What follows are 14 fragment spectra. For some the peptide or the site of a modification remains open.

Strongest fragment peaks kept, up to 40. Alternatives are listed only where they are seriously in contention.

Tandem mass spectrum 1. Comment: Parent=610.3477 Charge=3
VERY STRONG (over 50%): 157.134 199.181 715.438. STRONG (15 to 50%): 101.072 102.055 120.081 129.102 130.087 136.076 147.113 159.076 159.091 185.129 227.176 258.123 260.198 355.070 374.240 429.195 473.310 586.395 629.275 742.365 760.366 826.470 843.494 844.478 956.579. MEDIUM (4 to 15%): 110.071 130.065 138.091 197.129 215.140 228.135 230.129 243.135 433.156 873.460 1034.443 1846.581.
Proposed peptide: IITTSDEILQELVNLK
P(correct): 0.99
Formula: C81H141N19O28
Error: +1.1 ppm
Protein's organism: Bacillus subtilis
Matched peaks:
101.072,Q immonium
102.055,E immonium
129.102,y1-H2O
130.087,y1-NH3
147.113,y1
197.129,int IT-H2O
199.181,a2
215.140,int IT
227.176,b2
228.135,int NL
243.135,int EI
260.198,y2
374.240,y3
433.156,int TSDE
473.310,y4
586.395,y5
715.438,y6
742.365,b7-H2O
760.366,b7
826.470,y7-NH3
843.494,y7
873.460,b8
956.579,y8

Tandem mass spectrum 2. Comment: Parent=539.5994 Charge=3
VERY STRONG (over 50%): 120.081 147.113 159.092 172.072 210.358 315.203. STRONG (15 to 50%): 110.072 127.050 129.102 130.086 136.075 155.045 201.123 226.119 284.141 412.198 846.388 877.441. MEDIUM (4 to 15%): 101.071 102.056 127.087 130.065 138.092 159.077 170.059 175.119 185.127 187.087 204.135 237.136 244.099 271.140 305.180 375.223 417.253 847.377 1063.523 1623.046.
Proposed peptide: GNVWPWGDKFDPAK
P(correct): 0.90
Formula: C77H105N19O20
Error: -1.2 ppm
Protein's organism: Bacillus subtilis
Matched peaks:
120.081,F immonium
129.102,y1-H2O
130.086,y1-NH3
147.113,y1
155.045,b2-NH3
159.092,W immonium
172.072,b2
201.123,y2-NH3
271.140,b3
284.141,int WP
315.203,y3
877.441,y8
1063.523,y9

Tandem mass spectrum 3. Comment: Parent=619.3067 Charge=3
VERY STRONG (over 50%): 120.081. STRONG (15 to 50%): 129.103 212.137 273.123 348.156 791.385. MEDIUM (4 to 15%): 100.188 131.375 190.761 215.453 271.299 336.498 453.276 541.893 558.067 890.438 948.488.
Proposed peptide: KEAVSKGYSDSPSSASQK
P(correct): 0.60
Matched peaks:
129.103,y1-H2O
791.385,y8

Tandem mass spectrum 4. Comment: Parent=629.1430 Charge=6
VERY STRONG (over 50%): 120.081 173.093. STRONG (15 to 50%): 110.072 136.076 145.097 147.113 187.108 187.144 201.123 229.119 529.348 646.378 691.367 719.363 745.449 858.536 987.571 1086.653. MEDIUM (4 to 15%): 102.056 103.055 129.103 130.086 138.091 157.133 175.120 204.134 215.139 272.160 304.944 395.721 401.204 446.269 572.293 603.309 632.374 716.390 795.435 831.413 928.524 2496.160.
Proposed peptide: FNRPGFVDVLEHLSETFANDREHVEDIAENAAK
P(correct): 0.90
Formula: C165H249N47O55
Error: +0.3 ppm
Protein's organism: Bacillus subtilis
Matched peaks:
102.056,E immonium
110.072,H immonium
120.081,F immonium
129.103,y1-H2O
130.086,y1-NH3
145.097,y3^2
147.113,y1
201.123,y2-NH3
272.160,y3-NH3
401.204,b7-NH3^2
572.293,b5
603.309,y6
691.367,a6
716.390,y7
719.363,b6
831.413,y8
2496.160,y22

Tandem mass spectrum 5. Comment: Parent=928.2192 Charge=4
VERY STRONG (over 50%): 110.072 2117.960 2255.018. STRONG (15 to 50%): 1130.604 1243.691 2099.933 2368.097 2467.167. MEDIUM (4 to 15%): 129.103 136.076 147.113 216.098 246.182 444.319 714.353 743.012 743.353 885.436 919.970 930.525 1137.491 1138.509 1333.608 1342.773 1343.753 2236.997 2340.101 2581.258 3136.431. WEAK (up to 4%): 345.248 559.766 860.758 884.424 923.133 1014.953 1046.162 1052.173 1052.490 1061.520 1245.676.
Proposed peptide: ANGVRTDYMEPVTHTESGTAHIVLAEGDNSIVVVK
P(correct): 0.90
Formula: C159H257N45O55S
Error: +1.6 ppm
Protein's organism: Bacillus subtilis
Matched peaks:
110.072,H immonium
129.103,y1-H2O
136.076,Y immonium
147.113,y1
246.182,y2
345.248,y3
444.319,y4
714.353,b7
860.758,b24^3
930.525,y9
1014.953,b19-H2O^2
1130.604,y11
1137.491,b10
1243.691,y12
1333.608,b12
2099.933,b20-H2O
2117.960,b20
2236.997,b21-H2O
2255.018,b21
2340.101,a22
2368.097,b22
2467.167,b23
3136.431,b30-NH3

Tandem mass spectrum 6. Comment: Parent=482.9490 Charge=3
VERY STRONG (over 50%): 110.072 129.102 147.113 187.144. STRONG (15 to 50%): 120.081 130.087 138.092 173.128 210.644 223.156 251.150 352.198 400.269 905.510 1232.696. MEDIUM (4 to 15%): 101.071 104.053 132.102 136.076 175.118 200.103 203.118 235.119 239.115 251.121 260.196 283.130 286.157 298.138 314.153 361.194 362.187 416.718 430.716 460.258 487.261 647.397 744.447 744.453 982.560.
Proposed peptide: TIHITHPHHLIK
P(correct): 0.99
Formula: C67H107N21O15
Error: -0.3 ppm
Protein's organism: Bacillus subtilis
Matched peaks:
110.072,H immonium
129.102,y1-H2O
130.087,y1-NH3
147.113,y1
187.144,y3^2
223.156,int IH-CO
235.119,int HP
239.115,int TH
251.150,int IH
260.196,y2
352.198,b3
647.397,y5
744.453,y6
982.560,y8
1232.696,y10

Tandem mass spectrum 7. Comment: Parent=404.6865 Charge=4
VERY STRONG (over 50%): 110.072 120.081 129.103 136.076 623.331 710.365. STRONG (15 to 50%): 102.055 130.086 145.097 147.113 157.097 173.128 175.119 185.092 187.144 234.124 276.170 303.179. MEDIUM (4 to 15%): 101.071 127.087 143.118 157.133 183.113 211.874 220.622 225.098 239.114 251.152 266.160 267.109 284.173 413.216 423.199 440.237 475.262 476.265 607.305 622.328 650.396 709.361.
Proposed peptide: LNFSHGDFEEHGAR
P(correct): 0.90
Formula: C70H98N22O23
Error: -0.4 ppm
Protein's organism: Bacillus subtilis
Matched peaks:
102.055,E immonium
110.072,H immonium
120.081,F immonium
175.119,y1
220.622,y4^2
303.179,y3
423.199,y7^2
440.237,y4

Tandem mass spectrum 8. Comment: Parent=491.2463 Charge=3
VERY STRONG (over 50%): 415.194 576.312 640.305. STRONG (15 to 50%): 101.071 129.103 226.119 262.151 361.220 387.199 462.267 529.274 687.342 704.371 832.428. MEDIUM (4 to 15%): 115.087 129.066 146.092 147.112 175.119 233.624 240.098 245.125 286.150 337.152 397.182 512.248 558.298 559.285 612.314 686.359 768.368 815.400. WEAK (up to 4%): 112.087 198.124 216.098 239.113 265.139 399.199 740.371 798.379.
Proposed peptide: REEPQQQNTVSR
P(correct): 0.99
Formula: C58H98N22O23
Error: -0.3 ppm
Protein's organism: Bacillus subtilis
Matched peaks:
101.071,Q immonium
112.087,R-NH3 immonium
175.119,y1
198.124,int PQ-CO
216.098,int NT
226.119,int PQ
245.125,y2-NH3
262.151,y2
286.150,b2
361.220,y3
387.199,a3
397.182,b3-H2O
415.194,b3
462.267,y4
512.248,b4
529.274,y9^2
558.298,y5-H2O
559.285,y5-NH3
576.312,y5
612.314,a5
640.305,b5
686.359,y6-H2O
687.342,y6-NH3
704.371,y6
740.371,a6
768.368,b6
815.400,y7-NH3
832.428,y7

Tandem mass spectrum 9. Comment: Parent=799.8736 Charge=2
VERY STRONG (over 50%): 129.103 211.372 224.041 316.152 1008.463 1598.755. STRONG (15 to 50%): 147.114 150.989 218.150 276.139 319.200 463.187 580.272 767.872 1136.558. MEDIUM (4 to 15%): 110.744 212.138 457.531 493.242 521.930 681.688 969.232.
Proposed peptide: SDIM[+15.9949]KGEEISC[+71.0371]TAK
P(correct): 0.90
Protein's organism: Bacillus subtilis
Matched peaks:
129.103,y1-H2O
147.114,y1
218.150,y2
276.139,int M[+15.9949]K
316.152,b3
319.200,y3
463.187,b4
493.242,y4
580.272,y5
767.872,precursor-CH4SO^2
1008.463,y9
1136.558,y10

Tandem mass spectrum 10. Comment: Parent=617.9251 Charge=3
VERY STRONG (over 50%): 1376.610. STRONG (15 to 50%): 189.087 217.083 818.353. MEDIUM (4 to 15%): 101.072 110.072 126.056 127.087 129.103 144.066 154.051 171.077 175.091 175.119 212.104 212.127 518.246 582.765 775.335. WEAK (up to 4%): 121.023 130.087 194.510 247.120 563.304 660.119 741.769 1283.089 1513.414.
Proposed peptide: SESGDPDEC[+71.0371]RDQC[+71.0371]LR
P(correct): 0.90
Protein's organism: Bacillus subtilis
Matched peaks:
101.072,Q immonium
175.119,y1
189.087,a2
217.083,b2
518.246,y7^2
582.765,y8^2
818.353,y13^2
1376.610,y10

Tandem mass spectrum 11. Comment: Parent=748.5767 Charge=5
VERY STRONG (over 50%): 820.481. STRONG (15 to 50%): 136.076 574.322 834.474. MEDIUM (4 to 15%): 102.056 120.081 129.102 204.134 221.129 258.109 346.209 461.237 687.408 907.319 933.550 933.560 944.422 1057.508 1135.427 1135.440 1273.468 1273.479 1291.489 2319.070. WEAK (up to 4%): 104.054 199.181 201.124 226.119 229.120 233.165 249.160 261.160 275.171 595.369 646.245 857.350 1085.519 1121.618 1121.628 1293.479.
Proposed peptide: EKIEADEELYLIDVREDEEVAEGMIPQAVHIR
P(correct): 0.60
Matched peaks:
102.056,a1
104.054,M immonium
136.076,Y immonium
201.124,int ID-CO
226.119,int PQ
229.120,int ID
258.109,int AEG
595.369,y5
820.481,y7
933.560,y8
944.422,b8
1057.508,b9
1121.628,y10

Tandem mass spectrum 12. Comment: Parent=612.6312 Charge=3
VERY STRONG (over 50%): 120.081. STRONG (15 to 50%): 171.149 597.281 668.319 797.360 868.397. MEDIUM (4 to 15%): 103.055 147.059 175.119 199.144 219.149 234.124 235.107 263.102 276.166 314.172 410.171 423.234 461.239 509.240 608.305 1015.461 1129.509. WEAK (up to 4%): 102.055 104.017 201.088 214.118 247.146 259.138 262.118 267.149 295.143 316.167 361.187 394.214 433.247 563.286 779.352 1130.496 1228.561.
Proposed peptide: VVDFFVNFAEAC[+71.0371]FTR
P(correct): 0.90
Protein's organism: Bacillus subtilis
Matched peaks:
102.055,E immonium
120.081,F immonium
171.149,a2
175.119,y1
199.144,b2
201.088,int AE
214.118,int VN
219.149,int FV-CO
234.124,int NF-CO
235.107,int DF-CO
247.146,int FV
259.138,y2-NH3
262.118,int NF
263.102,int DF
267.149,int FF-CO
276.166,y2
295.143,int FF
314.172,b3
361.187,int FVN
394.214,int FFV
410.171,int DFF
423.234,y3
433.247,a4
461.239,b4
509.240,int VDFF
597.281,y4
608.305,b5
668.319,y5
779.352,y6-H2O
797.360,y6
868.397,y7
1015.461,y8
1129.509,y9

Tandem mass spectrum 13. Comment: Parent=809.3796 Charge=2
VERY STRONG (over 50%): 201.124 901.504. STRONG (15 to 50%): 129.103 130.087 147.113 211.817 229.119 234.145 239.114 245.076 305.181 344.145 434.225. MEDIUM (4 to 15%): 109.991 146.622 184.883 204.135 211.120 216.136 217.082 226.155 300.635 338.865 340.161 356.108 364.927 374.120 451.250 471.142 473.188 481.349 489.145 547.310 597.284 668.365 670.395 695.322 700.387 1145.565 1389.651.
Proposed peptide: DLDEEDPKEIEASK
P(correct): 0.99
Formula: C67H108N16O30
Error: +1.8 ppm
Protein's organism: Bacillus subtilis
Matched peaks:
129.103,y1-H2O
130.087,y1-NH3
147.113,y1
201.124,a2
216.136,y2-H2O
217.082,int DE-CO
226.155,int PK
229.119,b2
234.145,y2
245.076,int DE
305.181,y3
344.145,b3
356.108,int DEE-H2O
374.120,int DEE
434.225,y4
451.250,y8^2
473.188,b4
489.145,int DEED
547.310,y5
668.365,int PKEIEA
695.322,y12^2
901.504,y8
1145.565,y10
1389.651,y12

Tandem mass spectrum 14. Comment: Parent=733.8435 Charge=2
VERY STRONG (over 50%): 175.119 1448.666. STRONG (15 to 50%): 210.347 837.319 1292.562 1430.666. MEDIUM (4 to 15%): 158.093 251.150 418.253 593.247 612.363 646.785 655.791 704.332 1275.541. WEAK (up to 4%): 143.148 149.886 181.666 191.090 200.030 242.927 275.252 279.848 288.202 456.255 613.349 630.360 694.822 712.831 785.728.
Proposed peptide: C[+71.0371]FRDEDLRADR
P(correct): 0.90
Protein's organism: Bacillus subtilis
Matched peaks:
158.093,y1-NH3
175.119,y1
456.255,int DLRA
593.247,b4
612.363,y5-H2O
613.349,y5-NH3
630.360,y5
646.785,b10^2
837.319,b6
1275.541,b10-NH3
1292.562,b10

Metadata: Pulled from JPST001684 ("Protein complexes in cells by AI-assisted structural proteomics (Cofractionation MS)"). Biological source: Bacillus subtilis subsp. subtilis str. 168. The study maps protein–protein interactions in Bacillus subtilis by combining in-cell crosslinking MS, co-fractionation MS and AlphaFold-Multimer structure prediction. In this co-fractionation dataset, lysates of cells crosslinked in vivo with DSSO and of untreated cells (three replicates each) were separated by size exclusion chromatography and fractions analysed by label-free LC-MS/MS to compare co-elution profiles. Enzyme: trypsin. The experiment used Q Exactive as its mass spectrometer.